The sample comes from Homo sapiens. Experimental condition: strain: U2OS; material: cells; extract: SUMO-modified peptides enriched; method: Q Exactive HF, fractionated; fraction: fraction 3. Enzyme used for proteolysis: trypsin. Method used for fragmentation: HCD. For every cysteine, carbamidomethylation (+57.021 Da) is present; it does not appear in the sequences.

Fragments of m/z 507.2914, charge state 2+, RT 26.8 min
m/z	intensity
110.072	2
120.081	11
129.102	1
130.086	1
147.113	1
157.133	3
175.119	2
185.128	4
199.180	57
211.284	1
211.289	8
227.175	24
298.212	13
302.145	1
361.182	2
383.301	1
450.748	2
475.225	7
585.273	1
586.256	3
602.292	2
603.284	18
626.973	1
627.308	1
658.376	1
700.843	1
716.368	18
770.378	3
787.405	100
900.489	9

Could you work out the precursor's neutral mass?
1012.568 Da, which is the difference m/z − 1.00728 multiplied by 2.

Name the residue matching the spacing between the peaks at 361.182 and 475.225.
Difference 114.043, in line with asparagine (N) (residue mass 114.043).

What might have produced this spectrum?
{"IIALQNGER": 0.99}

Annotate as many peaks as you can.
157.13 [internal IA-CO], 175.12 [y1], 185.13 [internal IA], 199.18 [a2], 227.18 [b2], 298.21 [b3], 302.15 [y5²⁺], 361.18 [y3], 450.75 [y8²⁺], 475.23 [y4], 585.27 [y5-H2O], 586.26 [y5-NH3], 603.28 [y5], 716.37 [y6], 770.38 [y7-NH3], 787.41 [y7], 900.49 [y8]

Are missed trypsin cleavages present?
No missed cleavages.